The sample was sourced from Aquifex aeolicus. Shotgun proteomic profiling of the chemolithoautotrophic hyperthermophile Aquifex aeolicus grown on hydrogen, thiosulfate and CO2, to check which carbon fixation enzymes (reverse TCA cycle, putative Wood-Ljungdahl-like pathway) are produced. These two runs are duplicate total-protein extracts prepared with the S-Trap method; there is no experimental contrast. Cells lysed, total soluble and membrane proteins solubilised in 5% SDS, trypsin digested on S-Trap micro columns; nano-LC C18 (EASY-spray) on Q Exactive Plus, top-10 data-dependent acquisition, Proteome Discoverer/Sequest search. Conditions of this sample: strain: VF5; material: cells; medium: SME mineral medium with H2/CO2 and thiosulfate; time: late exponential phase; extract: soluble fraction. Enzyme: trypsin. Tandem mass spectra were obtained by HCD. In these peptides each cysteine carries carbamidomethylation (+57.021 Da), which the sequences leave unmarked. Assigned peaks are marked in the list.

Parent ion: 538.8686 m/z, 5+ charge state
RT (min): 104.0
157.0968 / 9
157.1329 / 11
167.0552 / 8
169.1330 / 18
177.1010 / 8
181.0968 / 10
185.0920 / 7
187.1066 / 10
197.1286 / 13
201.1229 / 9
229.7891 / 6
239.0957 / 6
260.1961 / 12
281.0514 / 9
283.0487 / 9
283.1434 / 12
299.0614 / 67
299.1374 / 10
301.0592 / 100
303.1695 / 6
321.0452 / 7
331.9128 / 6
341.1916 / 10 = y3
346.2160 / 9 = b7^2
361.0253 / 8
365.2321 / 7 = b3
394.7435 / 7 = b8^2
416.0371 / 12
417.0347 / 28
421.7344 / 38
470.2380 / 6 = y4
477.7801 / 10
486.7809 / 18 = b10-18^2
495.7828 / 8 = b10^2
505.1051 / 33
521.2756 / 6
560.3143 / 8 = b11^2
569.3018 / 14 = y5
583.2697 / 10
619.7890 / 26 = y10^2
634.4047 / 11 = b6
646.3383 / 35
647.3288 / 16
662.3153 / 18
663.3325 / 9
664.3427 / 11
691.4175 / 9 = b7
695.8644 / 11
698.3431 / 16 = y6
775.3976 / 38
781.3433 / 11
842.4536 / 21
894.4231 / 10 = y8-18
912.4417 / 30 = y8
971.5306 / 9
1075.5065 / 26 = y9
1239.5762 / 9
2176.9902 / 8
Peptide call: KVHLGVGPTTEEGFYYDVEVEGHK
Confidence: confident
Modified residues: none
Elemental formula: C122H180N30O39
Calculated monoisotopic mass: 2689.3024 Da
Bond coverage: 13 of 23
From protein: Threonine--tRNA ligase (thrS, O67583)
Position in protein: 89-112
Taxon: Aquifex aeolicus
Order not fixed by the main ion series: K1-H3, L4-V6, E12-F14, D17-V18, G22-K24